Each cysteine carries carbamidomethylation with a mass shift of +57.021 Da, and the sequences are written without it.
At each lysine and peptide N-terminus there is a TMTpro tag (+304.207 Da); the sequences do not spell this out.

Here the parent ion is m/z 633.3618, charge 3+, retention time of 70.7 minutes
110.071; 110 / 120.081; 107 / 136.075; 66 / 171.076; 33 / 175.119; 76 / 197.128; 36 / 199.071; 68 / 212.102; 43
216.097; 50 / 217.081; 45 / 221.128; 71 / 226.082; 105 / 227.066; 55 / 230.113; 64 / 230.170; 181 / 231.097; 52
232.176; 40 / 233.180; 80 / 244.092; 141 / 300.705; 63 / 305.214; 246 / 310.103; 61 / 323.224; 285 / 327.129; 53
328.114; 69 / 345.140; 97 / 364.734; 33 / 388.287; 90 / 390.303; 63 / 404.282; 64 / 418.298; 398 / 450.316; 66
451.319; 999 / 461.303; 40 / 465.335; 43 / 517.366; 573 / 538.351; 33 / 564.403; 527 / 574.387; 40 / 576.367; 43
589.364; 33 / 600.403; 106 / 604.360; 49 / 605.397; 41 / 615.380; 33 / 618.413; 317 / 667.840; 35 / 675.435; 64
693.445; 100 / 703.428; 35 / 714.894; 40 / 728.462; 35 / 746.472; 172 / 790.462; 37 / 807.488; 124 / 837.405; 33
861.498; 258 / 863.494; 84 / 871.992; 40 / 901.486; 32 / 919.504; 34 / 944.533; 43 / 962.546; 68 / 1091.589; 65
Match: LVTQDTENELK
Reliability: secure, 99%
PTMs: only the fixed ones | Calculated monoisotopic mass: 1897.0654 Da | Mass error: -0.9 ppm | Share of listed intensity explained: 67% | Backbone bonds with an ion: 10 of 10 | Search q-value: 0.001 | Neutral mass: 1897.064 Da
Peak labels:
- 451.319: y1
- 564.403: y2
- 693.445: y3
- 807.488: y4
- 418.298: b1
- 517.366: b2
- 618.413: b3
- 746.472: b4
- 861.498: b5
- 962.546: b6
- 1091.589: b7
- 675.435: y3-H2O
- 790.462: y4-NH3
- 919.504: y5-NH3
- 600.403: b3-H2O
- 728.462: b4-H2O
- 944.533: b6-H2O
- 390.303: a1
- 199.071: int DT-H2O
- 212.102: int TQ-H2O
- 216.097: int QD-CO
- 217.081: int DT
- 230.113: int TQ
- 231.097: int TE
- 244.092: int QD
- 327.129: int TQD-H2O
- 345.140: int TQD
- 305.214: cleaved tag

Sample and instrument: The biological material was derived from Homo sapiens. Proteolysis was carried out with trypsin. Acquisition: HCD on Orbitrap Exploris 480.